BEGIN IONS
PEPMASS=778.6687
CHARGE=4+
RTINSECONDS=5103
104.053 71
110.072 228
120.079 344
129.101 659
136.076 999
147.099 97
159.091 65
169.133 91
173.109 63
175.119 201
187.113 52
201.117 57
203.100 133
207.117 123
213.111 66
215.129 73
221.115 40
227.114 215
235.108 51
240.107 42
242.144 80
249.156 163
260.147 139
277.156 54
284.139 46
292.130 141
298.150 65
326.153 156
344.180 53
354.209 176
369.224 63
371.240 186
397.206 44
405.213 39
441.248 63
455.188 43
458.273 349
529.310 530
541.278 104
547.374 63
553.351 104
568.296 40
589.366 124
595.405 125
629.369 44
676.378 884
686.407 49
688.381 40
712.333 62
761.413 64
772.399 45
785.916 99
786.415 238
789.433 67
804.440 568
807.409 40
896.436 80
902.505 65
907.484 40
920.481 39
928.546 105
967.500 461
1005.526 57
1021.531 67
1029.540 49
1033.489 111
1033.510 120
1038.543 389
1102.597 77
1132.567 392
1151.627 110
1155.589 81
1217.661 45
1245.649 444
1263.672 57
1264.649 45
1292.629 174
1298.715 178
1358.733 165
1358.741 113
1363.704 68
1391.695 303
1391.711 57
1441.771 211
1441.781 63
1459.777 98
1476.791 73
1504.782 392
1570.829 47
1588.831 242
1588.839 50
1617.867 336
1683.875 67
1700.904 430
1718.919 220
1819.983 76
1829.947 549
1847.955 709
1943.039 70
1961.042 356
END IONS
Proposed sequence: MKPEVEQELAHVLLTELLAYQFASPVR
Chance of being right: 99%
Also possible: none
Modified residues: none; Molecular formula: C142H227N35O41S; Monoisotopic mass: 3110.6474 Da; Error: -0.6 ppm; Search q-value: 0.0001; Order not fixed by the main ion series: M1-H11, P25-V26
Identified fragments:
mz,ion
104.053,immonium M
110.072,immonium H
120.079,immonium F
136.076,immonium Y
175.119,y1
235.108,b4-NH3²⁺
292.130,YQ internal
344.180,LTE internal
371.240,y3
441.248,y4-NH3
458.273,y4
529.310,y5
676.378,y6
804.440,y7
967.500,y8
1038.543,y9
1151.627,y10
1292.629,b11
1363.704,a12
1391.695,b12
1476.791,y13-H2O
1504.782,b13
1617.867,b14
1700.904,b15-H2O
1718.919,b15
1829.947,b16-H2O
1847.955,b16
1943.039,b17-H2O
1961.042,b17

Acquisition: Proteolytic enzyme: trypsin.